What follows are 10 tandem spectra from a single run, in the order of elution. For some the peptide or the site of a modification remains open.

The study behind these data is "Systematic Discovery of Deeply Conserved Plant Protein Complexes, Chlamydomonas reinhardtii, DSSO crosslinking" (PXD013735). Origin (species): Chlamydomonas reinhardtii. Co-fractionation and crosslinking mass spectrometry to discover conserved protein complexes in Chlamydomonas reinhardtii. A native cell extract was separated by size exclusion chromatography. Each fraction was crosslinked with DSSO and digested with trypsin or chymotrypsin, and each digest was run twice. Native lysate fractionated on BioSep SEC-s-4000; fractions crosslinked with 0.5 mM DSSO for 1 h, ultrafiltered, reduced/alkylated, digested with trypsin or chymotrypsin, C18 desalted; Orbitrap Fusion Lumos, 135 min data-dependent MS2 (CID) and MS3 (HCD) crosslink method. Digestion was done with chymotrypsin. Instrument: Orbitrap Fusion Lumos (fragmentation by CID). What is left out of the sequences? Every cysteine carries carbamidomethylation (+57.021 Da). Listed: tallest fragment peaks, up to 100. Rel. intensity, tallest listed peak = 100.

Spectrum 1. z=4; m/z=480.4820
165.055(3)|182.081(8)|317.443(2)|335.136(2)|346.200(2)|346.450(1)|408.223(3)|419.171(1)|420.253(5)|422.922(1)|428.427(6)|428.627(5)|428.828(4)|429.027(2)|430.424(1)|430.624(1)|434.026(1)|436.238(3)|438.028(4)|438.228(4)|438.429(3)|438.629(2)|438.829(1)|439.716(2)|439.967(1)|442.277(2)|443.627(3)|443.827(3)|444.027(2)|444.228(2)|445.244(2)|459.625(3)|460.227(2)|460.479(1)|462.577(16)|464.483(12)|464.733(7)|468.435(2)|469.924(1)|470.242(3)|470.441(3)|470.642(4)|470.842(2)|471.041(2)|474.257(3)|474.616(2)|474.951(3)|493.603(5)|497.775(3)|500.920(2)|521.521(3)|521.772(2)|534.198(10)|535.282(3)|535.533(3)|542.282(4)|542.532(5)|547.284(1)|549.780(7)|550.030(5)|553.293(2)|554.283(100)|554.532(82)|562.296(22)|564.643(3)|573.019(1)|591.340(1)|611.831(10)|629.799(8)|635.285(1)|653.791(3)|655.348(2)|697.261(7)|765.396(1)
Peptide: M(+15.99)RDDYVEKDRSRGIY
Probability: 0.90
Lower-ranked matches: none found
Theoretical neutral mass: 1917.9003 Da; Matched intensity: 24%; Order taken from the database: M1-D3, K8-I14
Peak annotations:
182.081  y1
408.223  y10^3+
419.171  b3
462.577  y11^3+
464.483  prec-CH4SO^4+
464.733  prec-CH4SO^4+ isotope
497.775  y8^2+
500.920  y12^3+
534.198  b4
553.293  y9-H2O^2+
562.296  y9^2+
611.831  y10^2+
653.791  b10-H2O^2+
697.261  b5

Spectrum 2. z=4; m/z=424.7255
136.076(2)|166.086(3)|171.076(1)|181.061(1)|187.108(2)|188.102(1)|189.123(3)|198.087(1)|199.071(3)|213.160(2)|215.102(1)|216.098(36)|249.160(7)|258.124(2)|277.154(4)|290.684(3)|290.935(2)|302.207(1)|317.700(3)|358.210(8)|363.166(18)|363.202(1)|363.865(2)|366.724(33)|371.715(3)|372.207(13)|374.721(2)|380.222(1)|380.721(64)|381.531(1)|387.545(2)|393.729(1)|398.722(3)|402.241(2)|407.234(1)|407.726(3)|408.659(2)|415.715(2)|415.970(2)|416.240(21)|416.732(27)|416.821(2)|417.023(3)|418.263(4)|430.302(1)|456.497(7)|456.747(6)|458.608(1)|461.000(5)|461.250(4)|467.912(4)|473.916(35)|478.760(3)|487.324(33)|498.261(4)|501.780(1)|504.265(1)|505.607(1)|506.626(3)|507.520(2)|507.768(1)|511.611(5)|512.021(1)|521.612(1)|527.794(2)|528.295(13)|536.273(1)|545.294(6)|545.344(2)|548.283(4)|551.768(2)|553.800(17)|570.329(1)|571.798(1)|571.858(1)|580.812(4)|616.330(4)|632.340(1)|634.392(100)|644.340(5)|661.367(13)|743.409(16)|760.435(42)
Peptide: YLSTAASEDRLKRW
Probability: 0.90
Lower-ranked matches: none found
Theoretical neutral mass: 1694.8740 Da; Matched intensity: 11%; Order taken from the database: S3-T4, E8-W14
Peak annotations:
136.076  immonium Y
249.160  a2
277.154  b2
363.865  y8^3+
387.545  y9^3+
473.916  y12^3+
501.780  y7^2+
511.611  y13^3+
536.273  b5
545.294  y8^2+
580.812  y9^2+
616.330  y10^2+

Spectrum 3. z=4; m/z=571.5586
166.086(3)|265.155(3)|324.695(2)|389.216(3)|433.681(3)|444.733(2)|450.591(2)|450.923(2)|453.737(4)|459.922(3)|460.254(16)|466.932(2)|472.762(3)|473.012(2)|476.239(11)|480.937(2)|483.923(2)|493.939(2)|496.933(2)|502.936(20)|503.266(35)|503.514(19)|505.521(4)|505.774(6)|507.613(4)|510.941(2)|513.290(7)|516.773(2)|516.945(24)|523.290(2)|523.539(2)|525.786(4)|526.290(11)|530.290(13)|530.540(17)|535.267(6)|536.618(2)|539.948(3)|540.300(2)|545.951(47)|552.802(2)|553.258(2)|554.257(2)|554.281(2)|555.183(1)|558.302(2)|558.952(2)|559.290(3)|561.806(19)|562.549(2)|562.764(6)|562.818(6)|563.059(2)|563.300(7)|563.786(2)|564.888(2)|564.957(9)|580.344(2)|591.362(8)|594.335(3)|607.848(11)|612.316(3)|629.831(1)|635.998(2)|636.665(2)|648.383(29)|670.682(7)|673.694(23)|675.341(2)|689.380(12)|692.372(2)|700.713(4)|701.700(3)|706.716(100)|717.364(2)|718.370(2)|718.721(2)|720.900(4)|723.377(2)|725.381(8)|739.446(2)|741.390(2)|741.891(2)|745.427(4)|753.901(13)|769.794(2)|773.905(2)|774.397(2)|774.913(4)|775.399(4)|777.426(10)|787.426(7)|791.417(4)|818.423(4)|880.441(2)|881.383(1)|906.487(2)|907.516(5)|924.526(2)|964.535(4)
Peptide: ASSKKQPKYPVYEEGGRIVF
Probability: 0.90
Lower-ranked matches: none found
Theoretical neutral mass: 2282.2059 Da; Matched intensity: 51%; Order taken from the database: A1-V11, G16-R17
Peak annotations:
166.086  y1
265.155  y2
324.695  y6^2+
389.216  y7^2+
444.733  y8-H2O^2+
453.737  y8^2+
459.922  b12^3+
502.936  b13^3+
503.266  b13^3+ isotope
535.267  y9^2+
545.951  b14^3+
564.957  b15^3+
591.362  y5
607.848  b11^2+
635.998  b17^3+
648.383  y6
673.694  b18^3+
689.380  b12^2+
706.716  b19^3+
753.901  b13^2+
777.426  y7
818.423  b14^2+

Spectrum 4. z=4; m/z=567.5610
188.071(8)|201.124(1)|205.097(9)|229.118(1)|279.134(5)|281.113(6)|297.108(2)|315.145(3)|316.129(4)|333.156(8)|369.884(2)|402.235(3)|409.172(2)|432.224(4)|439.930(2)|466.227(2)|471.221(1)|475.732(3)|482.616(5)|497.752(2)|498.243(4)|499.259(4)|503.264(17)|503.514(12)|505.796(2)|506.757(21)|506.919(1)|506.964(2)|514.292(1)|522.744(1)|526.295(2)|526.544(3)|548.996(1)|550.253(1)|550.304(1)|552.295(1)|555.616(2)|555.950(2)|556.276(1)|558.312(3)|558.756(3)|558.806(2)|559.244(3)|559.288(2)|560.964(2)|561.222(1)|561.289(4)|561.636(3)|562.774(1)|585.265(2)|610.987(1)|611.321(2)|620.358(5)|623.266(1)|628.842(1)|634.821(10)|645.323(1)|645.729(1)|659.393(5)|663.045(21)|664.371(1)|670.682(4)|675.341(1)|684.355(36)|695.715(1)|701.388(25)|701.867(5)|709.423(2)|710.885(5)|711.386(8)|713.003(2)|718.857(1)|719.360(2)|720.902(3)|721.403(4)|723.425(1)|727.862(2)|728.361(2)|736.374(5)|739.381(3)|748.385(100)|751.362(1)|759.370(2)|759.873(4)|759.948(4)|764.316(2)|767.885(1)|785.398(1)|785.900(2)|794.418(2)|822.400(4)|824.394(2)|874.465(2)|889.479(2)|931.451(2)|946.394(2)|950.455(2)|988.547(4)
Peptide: VAAARQRSGLPPIQAKDVQDF
Probability: 0.99
Lower-ranked matches: none found
Theoretical neutral mass: 2266.2182 Da; Matched intensity: 19%; Order taken from the database: V1-L10, D17-V18
Peak annotations:
281.113  y2
369.884  b11^3+
402.235  b12^3+
409.172  y3
439.930  b13^3+
475.732  y8^2+
482.616  b14^3+
505.796  b10^2+
548.996  b16^3+
620.358  b18^3+
623.266  y5
659.393  b13^2+
663.045  b19^3+
701.388  b20^3+
723.425  b14^2+
751.362  y6
822.400  y7
950.455  y8

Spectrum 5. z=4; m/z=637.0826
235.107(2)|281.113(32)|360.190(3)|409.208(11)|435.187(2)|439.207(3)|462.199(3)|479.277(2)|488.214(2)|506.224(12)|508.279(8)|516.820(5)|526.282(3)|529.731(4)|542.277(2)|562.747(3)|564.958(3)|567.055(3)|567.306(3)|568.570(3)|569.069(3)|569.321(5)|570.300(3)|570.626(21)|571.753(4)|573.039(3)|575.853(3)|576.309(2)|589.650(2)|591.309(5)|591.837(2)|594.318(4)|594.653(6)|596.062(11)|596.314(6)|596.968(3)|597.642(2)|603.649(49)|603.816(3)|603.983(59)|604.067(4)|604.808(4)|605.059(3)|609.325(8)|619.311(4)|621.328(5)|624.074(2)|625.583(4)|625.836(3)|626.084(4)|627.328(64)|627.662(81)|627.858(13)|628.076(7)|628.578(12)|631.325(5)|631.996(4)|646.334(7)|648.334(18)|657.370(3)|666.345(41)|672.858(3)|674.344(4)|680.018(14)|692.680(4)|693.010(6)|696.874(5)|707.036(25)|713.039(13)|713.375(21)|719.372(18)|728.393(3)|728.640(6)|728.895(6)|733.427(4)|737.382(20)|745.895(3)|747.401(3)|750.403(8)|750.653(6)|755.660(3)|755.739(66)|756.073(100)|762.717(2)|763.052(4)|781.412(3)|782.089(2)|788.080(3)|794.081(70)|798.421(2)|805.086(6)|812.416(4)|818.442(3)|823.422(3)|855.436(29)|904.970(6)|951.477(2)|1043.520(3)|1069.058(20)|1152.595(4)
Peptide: GPRGLM(+15.99)PNPKAGTVTTDVAGTVKDF
Probability: 0.90
Lower-ranked matches: none found
Theoretical neutral mass: 2544.3006 Da; Matched intensity: 72%; Order taken from the database: G1-V14
Peak annotations:
281.113  y2
360.190  y7-H2O^2+
409.208  y3
508.279  y4
570.626  b17^3+
591.309  y5-H2O
603.649  b18^3+
603.983  b18^3+ isotope
609.325  y5
627.328  b19^3+
627.662  b19^3+ isotope
646.334  b20^3+
648.334  y6-H2O
666.345  y6
680.018  b21^3+
696.874  b14^2+
713.039  b22^3+
713.375  b22^3+ isotope
719.372  y7-H2O
737.382  y7
747.401  b15^2+
755.739  b23^3+
756.073  b23^3+ isotope
794.081  b24^3+
818.442  y8-H2O
855.436  b17^2+
904.970  b18^2+
951.477  y9
1069.058  b22^2+

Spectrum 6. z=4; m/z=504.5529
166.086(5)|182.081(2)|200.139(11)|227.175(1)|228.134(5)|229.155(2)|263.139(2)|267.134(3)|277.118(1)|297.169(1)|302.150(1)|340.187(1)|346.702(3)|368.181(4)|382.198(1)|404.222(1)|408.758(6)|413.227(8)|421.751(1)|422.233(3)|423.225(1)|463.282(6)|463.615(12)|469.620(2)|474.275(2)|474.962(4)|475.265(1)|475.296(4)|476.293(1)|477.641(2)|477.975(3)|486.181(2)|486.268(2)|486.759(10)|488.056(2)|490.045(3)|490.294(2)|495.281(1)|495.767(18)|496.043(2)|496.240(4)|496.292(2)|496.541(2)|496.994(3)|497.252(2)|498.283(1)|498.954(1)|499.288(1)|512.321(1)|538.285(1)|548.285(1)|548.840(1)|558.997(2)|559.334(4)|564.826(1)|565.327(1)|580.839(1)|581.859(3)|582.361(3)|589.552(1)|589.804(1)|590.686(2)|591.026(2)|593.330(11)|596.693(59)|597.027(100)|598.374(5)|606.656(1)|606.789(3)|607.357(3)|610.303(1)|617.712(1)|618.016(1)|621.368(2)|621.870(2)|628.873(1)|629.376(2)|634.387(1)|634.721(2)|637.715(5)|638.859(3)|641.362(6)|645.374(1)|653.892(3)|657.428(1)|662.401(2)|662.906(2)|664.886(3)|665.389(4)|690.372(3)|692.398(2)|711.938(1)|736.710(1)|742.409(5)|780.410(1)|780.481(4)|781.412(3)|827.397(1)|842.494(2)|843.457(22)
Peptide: NILEDGKKKVVVVGLKEF
Probability: 0.90
Lower-ranked matches: none found
Theoretical neutral mass: 2014.1827 Da; Matched intensity: 50%; Order taken from the database: E4-D5, G6-V12, G14-L15, K16-E17
Peak annotations:
166.086  y1
200.139  a2
228.134  b2
277.118  y2-H2O
297.169  y5^2+
346.702  y6^2+
423.225  y3
474.962  b13^3+
475.296  b13^3+ isotope
477.641  y13^3+
477.975  y13^3+ isotope
558.997  y15^3+
559.334  y15^3+ isotope
593.330  y5
596.693  y16^3+
597.027  y16^3+ isotope
634.387  y17^3+
634.721  y17^3+ isotope
653.892  b12-NH3^2+
662.401  b12^2+
662.906  b12^2+ isotope
692.398  y6
711.938  b13^2+

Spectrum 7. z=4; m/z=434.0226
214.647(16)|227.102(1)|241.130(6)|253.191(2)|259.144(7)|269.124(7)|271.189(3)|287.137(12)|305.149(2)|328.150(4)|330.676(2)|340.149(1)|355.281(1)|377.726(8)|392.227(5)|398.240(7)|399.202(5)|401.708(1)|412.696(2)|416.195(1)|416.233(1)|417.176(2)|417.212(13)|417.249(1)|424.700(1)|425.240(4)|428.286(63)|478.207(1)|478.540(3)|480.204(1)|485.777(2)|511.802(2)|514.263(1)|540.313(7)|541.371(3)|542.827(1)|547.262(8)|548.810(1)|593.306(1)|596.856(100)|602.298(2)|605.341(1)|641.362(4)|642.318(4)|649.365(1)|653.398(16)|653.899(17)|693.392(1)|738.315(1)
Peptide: AVKRIEDPIGLLPAKL
Probability: 0.90
Lower-ranked matches: none found
Theoretical neutral mass: 1732.0611 Da; Matched intensity: 65%; Order taken from the database: A1-I9, P13-L16
Peak annotations:
214.647  y4^2+
271.189  y5^2+
398.240  b11^3+
428.286  y4
511.802  b9^2+
514.263  internal RIED
540.313  b10^2+
541.371  y5
596.856  b11^2+
653.398  b12^2+
653.899  b12^2+ isotope

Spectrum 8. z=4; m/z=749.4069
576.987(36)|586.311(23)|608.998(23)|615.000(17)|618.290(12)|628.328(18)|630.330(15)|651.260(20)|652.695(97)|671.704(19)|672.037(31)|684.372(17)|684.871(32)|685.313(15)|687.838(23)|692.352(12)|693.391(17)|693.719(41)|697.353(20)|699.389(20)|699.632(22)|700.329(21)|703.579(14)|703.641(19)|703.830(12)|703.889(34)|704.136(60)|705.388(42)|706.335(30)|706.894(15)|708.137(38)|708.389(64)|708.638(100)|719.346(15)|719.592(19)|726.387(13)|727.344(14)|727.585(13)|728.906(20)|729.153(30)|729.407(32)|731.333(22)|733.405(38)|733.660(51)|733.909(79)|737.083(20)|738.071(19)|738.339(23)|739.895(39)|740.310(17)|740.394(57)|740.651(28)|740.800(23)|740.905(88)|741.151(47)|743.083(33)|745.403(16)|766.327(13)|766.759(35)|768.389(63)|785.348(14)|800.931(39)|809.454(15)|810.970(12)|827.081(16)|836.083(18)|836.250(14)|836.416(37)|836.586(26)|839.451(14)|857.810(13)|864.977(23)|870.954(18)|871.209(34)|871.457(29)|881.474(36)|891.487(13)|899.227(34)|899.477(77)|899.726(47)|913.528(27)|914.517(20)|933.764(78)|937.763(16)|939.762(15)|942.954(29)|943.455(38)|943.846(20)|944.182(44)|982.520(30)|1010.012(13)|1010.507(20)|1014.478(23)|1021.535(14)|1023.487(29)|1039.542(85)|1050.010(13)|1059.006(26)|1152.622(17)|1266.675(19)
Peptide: IRDRGIGM(+15.99)TKDDLIKNLGTIAKSGTSAF
Probability: 0.90
Lower-ranked matches: none found
Theoretical neutral mass: 2993.5968 Da; Matched intensity: 32%; Order taken from the database: I1-D11, S23-A27
Peak annotations:
576.987  b15^3+
615.000  b16^3+
630.330  b11^2+
652.695  b17^3+
671.704  b18^3+
672.037  b18^3+ isotope
687.838  b12^2+
697.353  y7
705.388  b19^3+
733.405  prec-CH4SO^4+
733.660  prec-CH4SO^4+ isotope
733.909  prec-CH4SO^4+ 2nd isotope
743.083  b20^3+
766.759  b21^3+
768.389  y8
800.931  b14^2+
809.454  b22^3+
810.970  y16^2+
864.977  b15^2+
881.474  y9
943.846  b27^3+
944.182  b27^3+ isotope
982.520  y10
1021.535  y11-H2O
1039.542  y11
1152.622  y12
1266.675  y13

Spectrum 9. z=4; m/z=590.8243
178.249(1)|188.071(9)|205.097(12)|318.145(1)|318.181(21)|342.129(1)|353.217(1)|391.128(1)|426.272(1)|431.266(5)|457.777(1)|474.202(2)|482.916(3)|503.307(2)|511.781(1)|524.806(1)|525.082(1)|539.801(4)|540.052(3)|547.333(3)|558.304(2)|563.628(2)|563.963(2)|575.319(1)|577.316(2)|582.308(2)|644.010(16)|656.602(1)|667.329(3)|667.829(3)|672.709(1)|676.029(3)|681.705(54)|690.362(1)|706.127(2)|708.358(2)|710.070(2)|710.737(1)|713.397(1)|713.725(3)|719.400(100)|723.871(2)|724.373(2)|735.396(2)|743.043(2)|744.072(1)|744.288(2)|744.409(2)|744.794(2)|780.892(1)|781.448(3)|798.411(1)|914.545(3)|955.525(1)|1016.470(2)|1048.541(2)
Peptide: NQKNSDKIFNSGINKQLILW
Probability: 0.90
Lower-ranked matches: none found
Theoretical neutral mass: 2359.2648 Da; Matched intensity: 75%; Order taken from the database: N1-G12, Q16-L17
Peak annotations:
205.097  y1
318.181  y2
431.266  y3
457.777  y7^2+
482.916  b13^3+
563.628  b15^3+
563.963  b15^3+ isotope
644.010  b17^3+
667.329  b12^2+
667.829  b12^2+ isotope
681.705  b18^3+
719.400  b19^3+
723.871  b13^2+
724.373  b13^2+ isotope
780.892  b14^2+
914.545  y7

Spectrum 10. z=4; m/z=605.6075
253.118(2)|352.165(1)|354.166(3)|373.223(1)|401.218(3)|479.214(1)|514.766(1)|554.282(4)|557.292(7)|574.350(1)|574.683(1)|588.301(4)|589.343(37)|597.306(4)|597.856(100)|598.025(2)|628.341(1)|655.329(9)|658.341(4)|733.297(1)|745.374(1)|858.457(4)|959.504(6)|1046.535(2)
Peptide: VGPTRELIQKSATIILADGPARL
Probability: 0.60
Lower-ranked matches: none found
Peak annotations:
574.350  b16^3+
574.683  b16^3+ isotope
598.025  b17^3+
628.341  y6